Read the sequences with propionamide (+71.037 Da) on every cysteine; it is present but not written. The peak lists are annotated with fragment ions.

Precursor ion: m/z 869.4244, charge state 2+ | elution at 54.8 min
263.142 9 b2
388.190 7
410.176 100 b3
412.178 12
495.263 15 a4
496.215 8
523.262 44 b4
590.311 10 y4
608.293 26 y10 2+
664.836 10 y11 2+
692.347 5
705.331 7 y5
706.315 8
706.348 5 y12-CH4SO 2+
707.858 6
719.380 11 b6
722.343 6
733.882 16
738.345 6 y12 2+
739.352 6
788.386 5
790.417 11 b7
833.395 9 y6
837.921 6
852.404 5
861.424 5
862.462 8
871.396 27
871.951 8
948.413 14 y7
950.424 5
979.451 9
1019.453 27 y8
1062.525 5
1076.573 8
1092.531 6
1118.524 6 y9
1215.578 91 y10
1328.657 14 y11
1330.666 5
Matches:
  YVM(ox)LPVADQDQCIR (0.99)
Mods: oxidation on M3
Theoretical neutral mass: 1736.8226 Da
Precursor error: +6.7 ppm
Cleavages seen: 9 of 13
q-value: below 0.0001
Protein's organism: Homo sapiens
Observed mass: 1736.834 Da
Order not shown by the fragments: Y1-V2, Q11-R14

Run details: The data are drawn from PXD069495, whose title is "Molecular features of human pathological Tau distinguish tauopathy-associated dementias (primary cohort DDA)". The sample material stems from Homo sapiens. Conditions of this sample: material: cerebral cortex; clinical group: chronic traumatic encephalopathy; extract: sarkosyl-insoluble fraction. The sample was digested using trypsin. The measurements were made on timsTOF Pro.